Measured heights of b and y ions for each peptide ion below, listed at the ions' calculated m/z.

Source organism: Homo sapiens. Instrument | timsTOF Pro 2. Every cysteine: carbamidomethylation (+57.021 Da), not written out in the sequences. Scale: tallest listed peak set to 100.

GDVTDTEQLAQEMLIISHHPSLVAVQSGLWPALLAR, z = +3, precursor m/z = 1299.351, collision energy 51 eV
373.172: 12 "b4"
718.289: 30 "b7"
826.493: 6 "y7"
846.348: 77 "b8"
939.577: 5 "y8"
1070.095: 44 "y20 2+"
1152.052: 36 "b21 2+"
1183.179: 43 "y22 2+"
1293.647: 100 "b24 2+"

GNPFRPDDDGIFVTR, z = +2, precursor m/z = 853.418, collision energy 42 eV
269.124: 19 "b3"
572.294: 48 "b5"
692.409: 53 "y6"
784.374: 100 "b7"
807.436: 49 "y7"
899.401: 71 "b8"
922.463: 53 "y8"
1014.428: 30 "b9"
1071.449: 67 "b10"
1134.543: 47 "y10"

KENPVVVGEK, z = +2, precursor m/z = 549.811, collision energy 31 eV
258.145: 61 "b2"
276.155: 83 "y2"
372.188: 66 "b3"
432.245: 54 "y4"
469.241: 57 "b4"
531.314: 100 "y5"
568.309: 58 "b5"
727.435: 97 "y7"
766.446: 64 "b7"
841.478: 54 "y8"
970.520: 59 "y9"

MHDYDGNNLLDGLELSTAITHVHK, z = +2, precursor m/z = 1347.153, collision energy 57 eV
520.299: 54 "y4"
621.347: 70 "y5"
662.224: 100 "b5"
833.288: 45 "b7"
906.516: 91 "y8"
993.548: 42 "y9"
1235.674: 84 "y11"
1288.526: 81 "b11"
1405.780: 55 "y13"

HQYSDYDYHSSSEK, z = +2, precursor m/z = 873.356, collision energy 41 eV
266.125: 63 "b2"
276.155: 68 "y2"
429.188: 16 "b3"
450.219: 59 "y4"
537.251: 43 "y5"
631.247: 52 "b5"
674.310: 51 "y6"
837.374: 100 "y7"
909.337: 23 "b7"
1115.464: 47 "y9"
1317.523: 24 "y11"
1608.645: 30 "y13"

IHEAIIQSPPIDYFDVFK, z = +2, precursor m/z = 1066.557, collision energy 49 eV
380.193: 31 "b3"
393.250: 32 "y3"
451.230: 91 "b4"
508.277: 42 "y4"
564.314: 100 "b5"
677.398: 18 "b6"
805.457: 41 "b7"
892.489: 33 "b8"
1240.625: 30 "y10"
1314.705: 39 "b12"
1327.657: 23 "y11"

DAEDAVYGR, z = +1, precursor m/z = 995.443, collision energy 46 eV
431.141: 51 "b4"
502.178: 100 "b5"
565.309: 59 "y5"
680.336: 18 "y6"
821.331: 92 "b8"
880.416: 31 "y8"

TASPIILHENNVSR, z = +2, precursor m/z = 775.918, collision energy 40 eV
357.177: 100 "b4"
470.261: 61 "b5"
475.262: 66 "y4"
583.345: 49 "b6"
589.305: 38 "y5"
696.429: 36 "b7"
718.348: 36 "y6"
833.488: 42 "b8"
855.407: 91 "y7"
962.531: 30 "b9"
968.491: 61 "y8"
1081.575: 48 "y9"
1194.659: 37 "y10"
1291.712: 34 "y11"
1378.744: 17 "y12"

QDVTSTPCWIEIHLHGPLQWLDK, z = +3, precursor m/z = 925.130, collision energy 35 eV
343.161: 85 "b3"
444.209: 78 "b4"
531.241: 57 "b5"
603.835: 39 "y10 2+"
632.289: 80 "b6"
672.365: 100 "y11 2+"
728.907: 87 "y12 2+"
1071.551: 36 "y17 2+"
1122.075: 81 "y18 2+"
1165.591: 77 "y19 2+"
1216.115: 65 "y20 2+"
1323.163: 60 "y22 2+"

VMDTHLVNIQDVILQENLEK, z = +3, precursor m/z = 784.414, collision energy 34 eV
276.155: 35 "y2"
380.695: 53 "y6 2+"
455.726: 18 "b8 2+"
503.282: 47 "y4"
512.268: 68 "b9 2+"
543.314: 96 "y9 2+"
576.298: 54 "b10 2+"
584.250: 46 "b5"
632.325: 79 "y5"
633.811: 100 "b11 2+"
683.345: 50 "b12 2+"
697.334: 56 "b6"
721.398: 48 "y12 2+"
739.887: 55 "b13 2+"
760.384: 50 "y6"
796.402: 74 "b7"
873.468: 59 "y7"
910.445: 27 "b8"
986.552: 49 "y8"
1003.549: 34 "y17 2+"
1023.529: 48 "b9"
1038.543: 40 "b18 2+"
1085.620: 80 "y9"
1200.647: 43 "y10"
1266.615: 24 "b11"
1365.683: 22 "b12"

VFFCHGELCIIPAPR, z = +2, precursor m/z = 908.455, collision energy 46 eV
394.213: 79 "b3"
440.262: 39 "y4"
553.346: 86 "y5"
666.430: 84 "y6"
691.302: 49 "b5"
748.324: 39 "b6"
826.460: 28 "y7"
877.366: 7 "b7"
939.544: 55 "y8"
990.450: 27 "b8"
1068.587: 16 "y9"
1125.609: 100 "y10"
1376.649: 35 "b11"

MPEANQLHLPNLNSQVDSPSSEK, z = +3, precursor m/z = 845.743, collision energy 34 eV
450.219: 54 "y4"
517.758: 94 "b9 2+"
679.848: 62 "b12 2+"
749.331: 57 "y7"
751.360: 100 "y14 2+"
780.385: 62 "b14 2+"
844.415: 71 "b15 2+"
848.400: 80 "y8"
893.949: 62 "b16 2+"
976.458: 15 "y9"
997.003: 14 "y18 2+"
1034.509: 61 "b9"
1054.024: 67 "y19 2+"
1063.490: 81 "y10"
1154.064: 84 "y21 2+"
1177.533: 13 "y11"
1358.688: 48 "b12"
1559.763: 56 "b14"

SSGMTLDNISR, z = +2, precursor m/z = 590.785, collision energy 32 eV
262.151: 35 "y2"
363.133: 34 "b4"
375.235: 29 "y3"
489.278: 32 "y4"
577.265: 15 "b6"
604.305: 67 "y5"
717.389: 92 "y6"
818.437: 100 "y7"
949.477: 25 "y8"
1006.499: 33 "y9"